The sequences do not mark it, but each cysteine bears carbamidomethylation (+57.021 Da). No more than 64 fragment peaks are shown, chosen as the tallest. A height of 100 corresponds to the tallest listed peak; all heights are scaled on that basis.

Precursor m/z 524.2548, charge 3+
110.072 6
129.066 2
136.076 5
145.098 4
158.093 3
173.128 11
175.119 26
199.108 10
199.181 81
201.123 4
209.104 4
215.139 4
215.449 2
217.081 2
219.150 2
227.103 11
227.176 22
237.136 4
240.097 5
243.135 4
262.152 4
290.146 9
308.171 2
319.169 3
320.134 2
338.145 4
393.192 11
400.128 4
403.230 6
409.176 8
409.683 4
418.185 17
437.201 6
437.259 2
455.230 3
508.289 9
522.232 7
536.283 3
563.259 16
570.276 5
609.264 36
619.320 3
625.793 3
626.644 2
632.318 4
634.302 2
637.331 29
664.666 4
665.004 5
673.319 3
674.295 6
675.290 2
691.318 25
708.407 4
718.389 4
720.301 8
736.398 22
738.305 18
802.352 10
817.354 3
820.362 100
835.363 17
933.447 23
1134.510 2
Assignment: TVVHAEVPESEMSR [near certain, 99%]
Mods: none
Theoretical neutral mass: 1569.7457 Da
Explained intensity: 39%
Cleavages seen: 11 of 13
From protein: Elongation factor G (FRAAL2131, Q0RNV6)
Protein positions: 689-702
Taxon: Frankia alni
Stretches of unproven order: T1-V2, V3-H4
Identified fragments: 110.072 = H immonium, 158.093 = y1-17, 173.128 = a2, 175.119 = y1, 201.123 = b2, 262.152 = y2, 308.171 = internal VHA, 319.169 = b6^2+, 320.134 = internal HAE-18, 338.145 = internal HAE, 393.192 = y3, 409.176 = y7-18^2+, 418.185 = y7^2+, 508.289 = b5, 522.232 = y4, 609.264 = y5, 619.320 = b6-18, 637.331 = b6, 708.407 = a7, 718.389 = b7-18, 720.301 = y6-18, 736.398 = b7, 738.305 = y6, 817.354 = y7-18, 835.363 = y7, 1134.510 = y10

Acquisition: The biological material was derived from Frankia alni ACN14a. Experimental condition: strain: ACN14a. Digestion was done with trypsin. The instrument was Q Exactive.